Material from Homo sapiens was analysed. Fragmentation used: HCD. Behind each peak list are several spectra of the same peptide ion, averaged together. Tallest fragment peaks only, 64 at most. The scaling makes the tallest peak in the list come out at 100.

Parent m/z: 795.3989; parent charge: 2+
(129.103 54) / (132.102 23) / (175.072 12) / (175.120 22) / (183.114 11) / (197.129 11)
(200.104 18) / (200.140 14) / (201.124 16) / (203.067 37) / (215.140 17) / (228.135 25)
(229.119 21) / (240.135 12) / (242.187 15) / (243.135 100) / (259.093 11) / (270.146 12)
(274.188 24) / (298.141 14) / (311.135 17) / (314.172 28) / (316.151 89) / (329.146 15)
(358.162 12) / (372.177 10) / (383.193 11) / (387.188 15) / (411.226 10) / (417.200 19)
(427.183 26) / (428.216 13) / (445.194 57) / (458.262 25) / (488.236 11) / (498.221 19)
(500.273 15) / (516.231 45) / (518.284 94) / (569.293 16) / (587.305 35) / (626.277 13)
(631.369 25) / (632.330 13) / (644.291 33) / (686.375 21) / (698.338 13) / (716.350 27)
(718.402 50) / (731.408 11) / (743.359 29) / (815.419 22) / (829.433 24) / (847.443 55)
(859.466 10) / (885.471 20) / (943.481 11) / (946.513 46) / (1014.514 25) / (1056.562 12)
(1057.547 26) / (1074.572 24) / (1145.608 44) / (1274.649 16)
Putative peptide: SDLEAQVESLKEEL (near certain)
Theoretical neutral mass: 1588.7832 Da; Bonds covered: 10 of 13
Matched peaks: 132.102 y1+, 175.072 a2+, 183.114 internal SL-H2O, 200.104 internal AQ, 200.140 internal QV-CO, 201.124 internal SL, 203.067 b2+, 228.135 internal QV, 229.119 internal DL, 242.187 internal LK, 243.135 y2-H2O+, 259.093 internal EE, 298.141 b3-H2O+, 311.135 internal EAQ-H2O, 314.172 internal LEA, 316.151 b3+, 329.146 internal EAQ, 358.162 internal DLE, 372.177 y3-H2O+, 387.188 internal KEE, 417.200 a4+, 427.183 b4-H2O+, 428.216 internal EAQV, 445.194 b4+, 458.262 internal ESLK, 488.236 a5+, 498.221 b5-H2O+, 500.273 y4-H2O+, 516.231 b5+, 518.284 y4+, 626.277 b6-H2O+, 631.369 y5+, 644.291 b6+, 718.402 y6+, 743.359 b7+, 829.433 y7-H2O+, 847.443 y7+, 946.513 y8+, 1056.562 y9-H2O+, 1057.547 y9-NH3+, 1074.572 y9+, 1145.608 y10+, 1274.649 y11+